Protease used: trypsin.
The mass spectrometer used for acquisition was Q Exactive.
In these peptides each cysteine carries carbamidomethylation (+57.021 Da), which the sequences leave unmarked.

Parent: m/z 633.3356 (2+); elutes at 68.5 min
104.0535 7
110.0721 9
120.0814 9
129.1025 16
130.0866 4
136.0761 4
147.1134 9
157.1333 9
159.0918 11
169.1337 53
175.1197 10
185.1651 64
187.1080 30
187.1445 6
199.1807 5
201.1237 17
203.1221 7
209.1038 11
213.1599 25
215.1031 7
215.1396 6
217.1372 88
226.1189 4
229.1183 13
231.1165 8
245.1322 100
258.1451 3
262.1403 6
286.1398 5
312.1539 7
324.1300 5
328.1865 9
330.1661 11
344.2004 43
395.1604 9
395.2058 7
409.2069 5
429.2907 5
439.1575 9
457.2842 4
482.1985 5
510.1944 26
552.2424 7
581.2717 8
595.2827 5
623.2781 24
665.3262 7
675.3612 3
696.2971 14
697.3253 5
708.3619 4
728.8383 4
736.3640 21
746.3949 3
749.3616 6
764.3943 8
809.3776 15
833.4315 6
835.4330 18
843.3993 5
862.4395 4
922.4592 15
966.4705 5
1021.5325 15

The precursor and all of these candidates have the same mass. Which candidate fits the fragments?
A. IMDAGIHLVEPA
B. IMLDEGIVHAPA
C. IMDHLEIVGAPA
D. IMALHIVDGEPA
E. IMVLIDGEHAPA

The peptide is IMVLIDGEHAPA (E).

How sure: probable, 90%
Interpreted peaks:
- 104.05: immonium M
- 110.07: immonium H
- 185.17: internal VL-CO
- 187.11: y2
- 201.12: internal ID-CO
- 203.12: internal MV-CO
- 209.10: internal HA
- 213.16: internal VL
- 217.14: a2
- 229.12: internal ID
- 231.12: internal MV
- 245.13: b2
- 258.15: y3
- 286.14: internal IDG
- 324.13: internal GEH
- 344.20: b3
- 395.21: y4
- 429.29: a4
- 439.16: internal DGEH
- 457.28: b4
- 581.27: y6
- 696.30: y7
- 809.38: y8
- 922.46: y9
- 1021.53: y10